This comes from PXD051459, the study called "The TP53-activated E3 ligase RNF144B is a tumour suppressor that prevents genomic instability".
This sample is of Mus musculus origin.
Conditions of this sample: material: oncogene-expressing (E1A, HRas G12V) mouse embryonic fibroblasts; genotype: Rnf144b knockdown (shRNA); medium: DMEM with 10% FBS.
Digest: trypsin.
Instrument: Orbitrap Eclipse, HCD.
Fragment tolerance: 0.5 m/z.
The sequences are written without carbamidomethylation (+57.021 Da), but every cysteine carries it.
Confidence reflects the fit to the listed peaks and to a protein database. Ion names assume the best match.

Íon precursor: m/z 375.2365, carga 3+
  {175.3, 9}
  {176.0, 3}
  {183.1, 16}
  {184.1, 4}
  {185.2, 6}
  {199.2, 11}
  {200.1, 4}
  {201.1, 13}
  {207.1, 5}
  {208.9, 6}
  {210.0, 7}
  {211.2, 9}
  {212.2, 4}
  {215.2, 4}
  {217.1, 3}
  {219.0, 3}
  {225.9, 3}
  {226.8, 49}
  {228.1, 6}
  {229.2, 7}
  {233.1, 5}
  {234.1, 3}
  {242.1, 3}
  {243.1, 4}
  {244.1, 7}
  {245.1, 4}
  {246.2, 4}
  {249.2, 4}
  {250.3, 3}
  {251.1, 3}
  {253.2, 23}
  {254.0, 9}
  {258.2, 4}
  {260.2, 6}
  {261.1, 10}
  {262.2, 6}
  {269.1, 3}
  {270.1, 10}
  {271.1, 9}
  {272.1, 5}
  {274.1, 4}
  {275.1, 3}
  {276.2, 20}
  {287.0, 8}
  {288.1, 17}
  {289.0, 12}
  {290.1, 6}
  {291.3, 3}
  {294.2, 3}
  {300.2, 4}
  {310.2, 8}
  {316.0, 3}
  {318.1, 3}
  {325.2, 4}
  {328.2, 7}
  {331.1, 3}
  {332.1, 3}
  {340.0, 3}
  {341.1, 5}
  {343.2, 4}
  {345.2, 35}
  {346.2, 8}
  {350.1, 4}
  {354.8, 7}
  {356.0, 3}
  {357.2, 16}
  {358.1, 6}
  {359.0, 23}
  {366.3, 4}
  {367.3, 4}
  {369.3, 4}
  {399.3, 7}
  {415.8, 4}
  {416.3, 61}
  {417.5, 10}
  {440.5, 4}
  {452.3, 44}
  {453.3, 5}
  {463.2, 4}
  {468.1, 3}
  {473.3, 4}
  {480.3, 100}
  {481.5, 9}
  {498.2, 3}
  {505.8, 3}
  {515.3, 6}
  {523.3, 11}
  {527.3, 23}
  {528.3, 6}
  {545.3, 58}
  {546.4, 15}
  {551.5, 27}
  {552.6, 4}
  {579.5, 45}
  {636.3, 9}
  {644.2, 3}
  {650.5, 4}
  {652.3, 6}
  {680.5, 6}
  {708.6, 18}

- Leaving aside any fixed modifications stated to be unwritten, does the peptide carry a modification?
  Negative.

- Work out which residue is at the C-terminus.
  Arginine, R.

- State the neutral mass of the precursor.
  A neutral mass of 1122.688 Da follows from (m/z − 1.00728) × 3.

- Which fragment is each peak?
  b2-NH3 253.2 | b2 270.1 | y2 288.1 | y3 345.2 | y4 416.3 | y4 isotope 417.5 | b4 480.3 | b4 isotope 481.5 | y5 545.3 | y5 isotope 546.4 | b5 579.5

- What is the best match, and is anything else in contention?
  LRPLVEAGLR
Assignment confidence: very high

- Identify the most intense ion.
  That peak, m/z 480.3, is b4: the first 4 residues (LRPL), charge 1+.

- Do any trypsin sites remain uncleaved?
  Missed sites: 0.

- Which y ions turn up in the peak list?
  y2, y3, y4 and y5.